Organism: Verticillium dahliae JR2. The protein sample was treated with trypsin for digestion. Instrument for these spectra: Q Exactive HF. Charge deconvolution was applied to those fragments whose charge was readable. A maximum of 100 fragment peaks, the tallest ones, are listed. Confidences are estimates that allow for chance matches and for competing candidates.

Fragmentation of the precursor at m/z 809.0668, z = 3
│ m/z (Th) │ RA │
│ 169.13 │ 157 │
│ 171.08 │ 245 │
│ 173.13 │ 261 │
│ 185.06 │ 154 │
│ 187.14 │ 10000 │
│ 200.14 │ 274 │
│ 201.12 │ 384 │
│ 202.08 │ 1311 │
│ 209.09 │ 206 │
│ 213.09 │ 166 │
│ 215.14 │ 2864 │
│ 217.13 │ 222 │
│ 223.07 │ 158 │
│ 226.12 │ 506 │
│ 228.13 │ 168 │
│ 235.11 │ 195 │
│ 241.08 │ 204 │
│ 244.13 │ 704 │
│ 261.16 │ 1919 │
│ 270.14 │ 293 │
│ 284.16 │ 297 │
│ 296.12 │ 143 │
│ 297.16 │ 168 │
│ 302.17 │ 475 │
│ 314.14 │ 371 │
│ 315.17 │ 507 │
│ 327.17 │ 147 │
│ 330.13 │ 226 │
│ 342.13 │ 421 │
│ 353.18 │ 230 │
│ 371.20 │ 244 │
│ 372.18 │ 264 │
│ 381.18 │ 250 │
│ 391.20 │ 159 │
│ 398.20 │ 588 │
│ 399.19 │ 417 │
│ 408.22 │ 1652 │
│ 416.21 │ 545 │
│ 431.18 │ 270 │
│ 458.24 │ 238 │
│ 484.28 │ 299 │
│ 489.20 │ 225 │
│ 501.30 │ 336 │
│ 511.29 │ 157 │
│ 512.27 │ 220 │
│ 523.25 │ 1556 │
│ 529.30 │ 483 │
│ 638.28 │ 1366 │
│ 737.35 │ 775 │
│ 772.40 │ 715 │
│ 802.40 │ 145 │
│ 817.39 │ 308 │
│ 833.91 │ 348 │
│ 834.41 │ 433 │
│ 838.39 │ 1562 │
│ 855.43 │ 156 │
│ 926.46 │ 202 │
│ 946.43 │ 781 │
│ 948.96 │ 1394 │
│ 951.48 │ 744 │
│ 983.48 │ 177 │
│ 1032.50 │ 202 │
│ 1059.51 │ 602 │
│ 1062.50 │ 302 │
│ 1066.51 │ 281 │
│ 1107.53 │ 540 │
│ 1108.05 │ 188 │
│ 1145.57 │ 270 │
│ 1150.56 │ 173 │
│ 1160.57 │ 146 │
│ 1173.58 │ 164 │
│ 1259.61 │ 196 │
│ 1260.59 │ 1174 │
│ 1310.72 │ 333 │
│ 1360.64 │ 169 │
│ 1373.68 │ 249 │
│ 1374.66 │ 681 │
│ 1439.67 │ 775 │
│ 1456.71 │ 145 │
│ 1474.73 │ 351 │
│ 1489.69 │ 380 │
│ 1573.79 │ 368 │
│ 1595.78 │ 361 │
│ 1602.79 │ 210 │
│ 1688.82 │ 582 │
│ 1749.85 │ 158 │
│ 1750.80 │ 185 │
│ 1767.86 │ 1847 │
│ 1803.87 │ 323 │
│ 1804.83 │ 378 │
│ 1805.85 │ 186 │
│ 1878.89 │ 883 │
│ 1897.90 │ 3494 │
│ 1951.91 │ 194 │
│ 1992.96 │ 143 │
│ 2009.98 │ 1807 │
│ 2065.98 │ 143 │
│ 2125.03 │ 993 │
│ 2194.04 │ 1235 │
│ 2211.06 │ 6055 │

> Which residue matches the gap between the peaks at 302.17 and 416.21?
Delta = 114.04; match: asparagine (N) (residue mass 114.04).

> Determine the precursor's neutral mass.
2424.179 Da, where the mass equals 3 times (m/z − 1.00728).

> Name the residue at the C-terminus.
Lysine, written K.

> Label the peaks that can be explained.
y2 +NK 261.16; y3 +F 408.22; y4 +D 523.25; y5 +D 638.28; y6 +V 737.35; y7 +T 838.39; y8 +I 951.48; y9 +D 1066.51; y12 +PFE 1439.67; y13 +R 1595.78; y14(2+) +A 833.91; y15 +T 1767.86; y16(2+) +E 948.96; y17 +I 2009.98; y19 +SN 2211.06; b2 +TL 215.14; b3 +S 302.17; b4 +N 416.21; b5 +I 529.30; b13 1474.73; y2-17 244.13; y3-17 391.20; y15-18 1749.85; y16-18 1878.89; y17-17 1992.96; y19-17 2194.04; b3-18 284.16; b4-18 398.20; b4-17 399.19; b5-18 511.29; b5-17 512.27; b13-18 1456.71; a2 187.14; a5 501.30; internal LS-28 173.13; internal NI-28 200.14; internal LS 201.12; internal SN 202.08; internal NI 228.13; internal LSN-18 297.16; internal LSN 315.17; internal VDD 330.13; internal TVDD 431.18; internal ETAR 458.24; internal PFED 489.20; y14(2+) 13C 834.41

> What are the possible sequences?
TLSNIETARPFEDITVDDFNK (99%)